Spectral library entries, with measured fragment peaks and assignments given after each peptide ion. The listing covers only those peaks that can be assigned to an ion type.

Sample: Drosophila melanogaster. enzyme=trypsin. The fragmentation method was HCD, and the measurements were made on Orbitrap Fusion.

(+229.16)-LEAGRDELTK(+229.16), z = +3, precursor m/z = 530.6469
    215.140[32] [internal-LT]
    217.083[33] [internal-DE-CO]
    230.171[1000] [cleaved tag]
    239.166[30] [y2++]
    245.078[88] [internal-DE]
    315.261[138] [a1]
    343.256[190] [b1]
    376.278[362] [y1]
    378.734[126] [b5++]
    427.734[45] [b6-NH3++]
    436.248[331] [b6++]
    444.304[57] [a2]
    459.316[25] [y2-H2O]
    472.300[309] [b2]
    477.326[703] [y2]
    500.770[216] [b7++]
    515.343[20] [a3]
    524.308[26] [y7++]
    524.648[87] [parent-H2O+++]
    543.336[108] [b3]
    557.312[29] [b8++]
    559.825[217] [y8++]
    590.411[254] [y3]
    600.359[95] [b4]
    607.836[21] [b9++]
    624.347[85] [y9++]
    701.445[28] [y4-H2O]
    719.455[74] [y4]
    739.435[42] [b5-NH3]
    834.484[62] [y5]
    854.464[86] [b6-NH3]
    983.509[66] [b7-NH3]
Reliability: 0.99

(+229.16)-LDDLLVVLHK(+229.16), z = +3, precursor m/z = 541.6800
    171.149[22] [internal-VV-CO]
    185.165[34] [internal-LV-CO]
    199.144[19] [internal-VV]
    213.160[20] [internal-LV]
    223.155[21] [internal-LH-CO]
    230.170[285] [cleaved tag]
    251.150[50] [internal-LH]
    257.171[536] [y2++]
    313.713[119] [y3++]
    315.259[18] [a1]
    343.254[34] [b1]
    344.145[13] [internal-DDL]
    350.219[17] [internal-VLH]
    359.249[13] [y1-NH3]
    363.247[43] [y4++]
    376.276[770] [y1]
    412.782[16] [y5++]
    458.282[84] [b2]
    495.325[38] [y2-H2O]
    513.335[937] [y2]
    573.309[666] [b3]
    626.419[442] [y3]
    658.398[31] [a4]
    686.393[853] [b4]
    725.488[234] [y4]
    771.482[102] [a5]
    799.477[1000] [b5]
    824.557[61] [y5]
    870.552[41] [a6]
    898.546[486] [b6]
    997.614[129] [b7]
    1110.699[19] [b8]
Reliability: 0.99

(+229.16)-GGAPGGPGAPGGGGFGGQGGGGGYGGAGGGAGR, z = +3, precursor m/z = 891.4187
    120.081[61] [imm F]
    155.082[85] [internal-PG]
    175.119[64] [y1]
    212.103[112] [internal-PGG]
    215.114[38] [y2-NH3]
    230.170[92] [cleaved tag]
    232.140[67] [y2]
    243.109[47] [internal-GGQ]
    269.124[87] [internal-GGPG]
    285.166[67] [y3-H2O]
    326.146[114] [internal-PGGGG]
    343.172[36] [y4-NH3]
    344.213[97] [b2]
    360.199[52] [y4]
    366.177[60] [internal-PGGPG]
    387.255[210] [a3]
    415.250[666] [b3]
    417.220[72] [y5]
    437.214[49] [internal-PGGPGA]
    457.216[43] [y6-NH3]
    473.214[71] [internal-PGGGGF]
    474.242[198] [y6]
    545.279[73] [y7]
    569.324[191] [b5]
    598.351[95] [a6]
    602.301[130] [y8]
    626.346[1000] [b6]
    659.322[363] [y9]
    752.425[78] [a8]
    780.420[527] [b8]
    822.386[108] [y10]
    823.463[614] [a9]
    851.458[843] [b9]
    879.408[125] [y11]
    911.405[67] [y24++]
    936.429[152] [y12]
    993.450[172] [y13]
    1005.532[39] [b11]
    1050.471[213] [y14]
    1107.493[493] [y15]
    1176.596[49] [b14]
    1218.526[49] [y16-NH3]
    1235.552[64] [y16]
    1292.573[106] [y17]
    1349.594[210] [y18]
    1496.662[37] [y19]
    1821.801[109] [y24]
Reliability: 0.99

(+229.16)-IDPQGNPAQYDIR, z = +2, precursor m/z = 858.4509
    158.093[35] [y1-NH3]
    169.097[18] [internal-PA]
    175.119[218] [y1]
    226.119[34] [internal-PQ]
    230.170[565] [cleaved tag]
    271.176[71] [y2-NH3]
    283.140[18] [internal-PQG]
    288.203[953] [y2]
    297.156[89] [internal-PAQ]
    315.259[201] [a1]
    343.254[184] [b1]
    386.203[25] [y3-NH3]
    397.183[68] [internal-PQGN]
    403.230[31] [y3]
    407.156[25] [internal-QYD]
    458.281[1000] [b2]
    460.219[20] [internal-PAQY]
    555.334[21] [b3]
    565.273[17] [internal-PQGNPA]
    566.295[22] [y4]
    575.246[90] [internal-PAQYD]
    655.398[41] [a4]
    683.393[74] [b4]
    694.355[23] [y5]
    740.415[67] [b5]
    826.463[65] [a6]
    837.431[17] [b6-NH3]
    845.416[34] [y7-NH3]
    854.458[237] [b6]
    862.442[142] [y7]
    951.510[18] [b7]
    959.459[31] [y8-NH3]
    976.486[27] [y8]
    994.553[20] [a8]
    1022.547[45] [b8]
    1033.507[79] [y9]
    1150.606[27] [b9]
    1161.566[19] [y10]
    1240.608[26] [y11-H2O]
    1241.595[52] [y11-NH3]
    1258.618[771] [y11]
    1373.645[46] [y12]
    1428.697[49] [b11]
Reliability: 0.99